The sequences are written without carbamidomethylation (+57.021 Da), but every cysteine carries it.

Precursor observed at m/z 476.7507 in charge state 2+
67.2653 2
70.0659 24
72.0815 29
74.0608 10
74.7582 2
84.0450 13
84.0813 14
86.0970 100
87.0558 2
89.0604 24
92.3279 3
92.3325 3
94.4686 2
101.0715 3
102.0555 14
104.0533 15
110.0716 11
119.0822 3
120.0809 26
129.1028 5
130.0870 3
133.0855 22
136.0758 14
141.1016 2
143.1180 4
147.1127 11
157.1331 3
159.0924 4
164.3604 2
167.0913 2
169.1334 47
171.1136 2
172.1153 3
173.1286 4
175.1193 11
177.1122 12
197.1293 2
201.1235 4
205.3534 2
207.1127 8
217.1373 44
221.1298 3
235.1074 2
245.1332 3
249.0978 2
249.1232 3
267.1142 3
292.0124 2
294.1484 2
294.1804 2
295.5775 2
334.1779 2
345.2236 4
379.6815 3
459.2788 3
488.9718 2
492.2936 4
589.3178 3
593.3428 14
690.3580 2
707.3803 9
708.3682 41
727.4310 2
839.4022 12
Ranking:
* LMDTFGIR, confident
PTMs: none
Chemical formula: C42H69N11O12S
Backbone bonds with an ion: 6 of 7
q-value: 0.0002
Neutral mass: 951.487 Da
Order not shown by the fragments: G6-I7
Peaks accounted for:
67.2653 2 unassigned
70.0659 24 unassigned
72.0815 29 unassigned
74.0608 10 imm T
74.7582 2 unassigned
84.0450 13 unassigned
84.0813 14 unassigned
86.0970 100 imm L/I
87.0558 2 unassigned
89.0604 24 unassigned
92.3279 3 unassigned
92.3325 3 unassigned
94.4686 2 unassigned
101.0715 3 unassigned
102.0555 14 unassigned
104.0533 15 imm M
110.0716 11 unassigned
119.0822 3 unassigned
120.0809 26 imm F
129.1028 5 unassigned
130.0870 3 unassigned
133.0855 22 unassigned
136.0758 14 unassigned
141.1016 2 unassigned
143.1180 4 internal GI-CO
147.1127 11 unassigned
157.1331 3 unassigned
159.0924 4 unassigned
164.3604 2 unassigned
167.0913 2 unassigned
169.1334 47 unassigned
171.1136 2 internal GI
172.1153 3 unassigned
173.1286 4 unassigned
175.1193 11 y1
177.1122 12 unassigned
197.1293 2 unassigned
201.1235 4 unassigned
205.3534 2 unassigned
207.1127 8 unassigned
217.1373 44 a2
221.1298 3 internal TF-CO
235.1074 2 unassigned
245.1332 3 b2
249.0978 2 unassigned
249.1232 3 internal TF
267.1142 3 unassigned
292.0124 2 unassigned
294.1484 2 unassigned
294.1804 2 unassigned
295.5775 2 unassigned
334.1779 2 unassigned
345.2236 4 y3
379.6815 3 unassigned
459.2788 3 unassigned
488.9718 2 unassigned
492.2936 4 y4
589.3178 3 unassigned
593.3428 14 y5
690.3580 2 y6-H2O
707.3803 9 unassigned
708.3682 41 y6
727.4310 2 unassigned
839.4022 12 y7

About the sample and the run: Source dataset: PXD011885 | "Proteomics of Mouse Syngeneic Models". Sample from Mus musculus. The sample: strain: 4T1; tumor type: breast cancer; extract: membrane-enriched fraction. Digestion of the proteins employed trypsin. Spectra were acquired by HCD fragmentation; the instrument was Q Exactive.